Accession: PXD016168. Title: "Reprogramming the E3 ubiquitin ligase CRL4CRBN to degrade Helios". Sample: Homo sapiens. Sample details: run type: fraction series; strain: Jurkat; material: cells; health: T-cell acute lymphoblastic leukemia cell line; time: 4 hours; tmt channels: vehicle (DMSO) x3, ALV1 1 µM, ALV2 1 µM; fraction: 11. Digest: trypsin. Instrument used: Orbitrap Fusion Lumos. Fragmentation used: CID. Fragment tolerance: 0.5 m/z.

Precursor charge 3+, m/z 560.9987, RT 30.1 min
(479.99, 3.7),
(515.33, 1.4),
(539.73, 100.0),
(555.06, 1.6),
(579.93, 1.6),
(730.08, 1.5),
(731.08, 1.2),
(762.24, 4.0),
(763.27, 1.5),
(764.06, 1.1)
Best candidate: (tmt)-EK(tmt)LEAEM(ox)K(tmt) (90%)
Modifications: a TMT 6/10/11-plex tag on the N-terminus, a TMT 6/10/11-plex tag on K2, oxidation on M7 and a TMT 6/10/11-plex tag on K8
Theoretical neutral mass: 1679.9736 Da
Error: +0.4 ppm
Protein: Structural maintenance of chromosomes protein 2 (SMC2, O95347)
Taxon: Homo sapiens
Order not fixed by the main ion series: E1-E4, A5-K8
Annotated peaks: 479.99 = b4²⁺